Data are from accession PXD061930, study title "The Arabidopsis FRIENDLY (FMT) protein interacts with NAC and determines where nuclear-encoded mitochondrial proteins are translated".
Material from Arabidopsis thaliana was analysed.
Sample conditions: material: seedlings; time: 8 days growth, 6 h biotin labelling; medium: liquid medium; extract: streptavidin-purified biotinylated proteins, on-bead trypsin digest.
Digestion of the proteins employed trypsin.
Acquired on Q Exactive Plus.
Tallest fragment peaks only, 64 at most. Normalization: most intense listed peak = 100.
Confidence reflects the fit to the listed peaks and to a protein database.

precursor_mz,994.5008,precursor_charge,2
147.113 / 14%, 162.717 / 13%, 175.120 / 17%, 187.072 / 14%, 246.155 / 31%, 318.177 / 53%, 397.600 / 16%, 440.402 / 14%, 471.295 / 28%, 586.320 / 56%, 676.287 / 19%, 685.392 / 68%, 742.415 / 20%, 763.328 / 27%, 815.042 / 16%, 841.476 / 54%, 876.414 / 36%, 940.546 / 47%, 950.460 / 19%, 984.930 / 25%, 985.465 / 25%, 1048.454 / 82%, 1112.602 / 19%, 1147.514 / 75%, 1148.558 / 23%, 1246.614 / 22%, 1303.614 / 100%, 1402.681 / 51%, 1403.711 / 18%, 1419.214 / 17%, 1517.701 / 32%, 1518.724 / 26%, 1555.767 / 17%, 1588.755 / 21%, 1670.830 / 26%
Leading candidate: KASLADVGVVGDLSNEDGNK
ID confidence: very strong
Elemental formula: C82H138N24O33
Mass error: +0.6 ppm
Bonds covered: 13 of 19
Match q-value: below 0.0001
Measured neutral mass: 1986.987 Da
Order taken from the database: K1-L4, G11-D12, N15-E16, G18-N19
Annotated peaks: {"147.113": "y1", "187.072": "int(AD)", "318.177": "y3", "471.295": "b5", "586.320": "b6", "676.287": "y6", "685.392": "b7", "742.415": "b8", "763.328": "y7", "841.476": "b9", "876.414": "y8", "940.546": "b10", "1048.454": "y10", "1112.602": "b12", "1147.514": "y11", "1246.614": "y12", "1303.614": "y13", "1402.681": "y14", "1517.701": "y15", "1555.767": "b16", "1588.755": "y16", "1670.830": "b17"}